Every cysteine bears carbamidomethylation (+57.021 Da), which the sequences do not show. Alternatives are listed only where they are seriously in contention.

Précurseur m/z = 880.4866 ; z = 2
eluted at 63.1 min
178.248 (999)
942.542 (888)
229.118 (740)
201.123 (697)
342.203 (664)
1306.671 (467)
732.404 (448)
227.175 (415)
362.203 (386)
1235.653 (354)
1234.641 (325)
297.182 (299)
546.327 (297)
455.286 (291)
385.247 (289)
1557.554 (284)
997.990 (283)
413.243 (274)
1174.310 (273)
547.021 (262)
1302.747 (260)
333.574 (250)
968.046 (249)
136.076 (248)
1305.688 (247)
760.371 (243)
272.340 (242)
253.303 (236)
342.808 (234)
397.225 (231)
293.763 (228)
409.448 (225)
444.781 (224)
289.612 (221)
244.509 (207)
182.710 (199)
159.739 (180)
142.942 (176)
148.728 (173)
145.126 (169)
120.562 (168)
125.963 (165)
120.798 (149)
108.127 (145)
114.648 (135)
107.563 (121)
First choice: N(deam)IILAYEPIWAIGTGK, near certain, 98%
Mods: deamidation on N1 | Formula: C84H130N18O23 | Precursor error: +1.7 ppm | Bonds covered: 8 of 15 | Species: Prevotella intermedia | Order not fixed by the main ion series: N1-I2, Y6-E7, P8-I9, A11-I12, G13-K16
Peak labels:
942.542,y9
229.118,b2
201.123,a2
342.203,b3
732.404,y7
362.203,y4
1235.653,y11 13C
1234.641,y11
546.327,y6
455.286,b4
136.076,imm Y
1305.688,y12
397.225,internal-PIW

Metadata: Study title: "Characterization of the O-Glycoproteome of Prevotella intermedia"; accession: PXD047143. Sampled organism(s): Prevotella intermedia ATCC 25611 = DSM 20706. Conditions of this sample: strain: ATCC 25611. The protease here was trypsin. MS instrument: Orbitrap Fusion Lumos.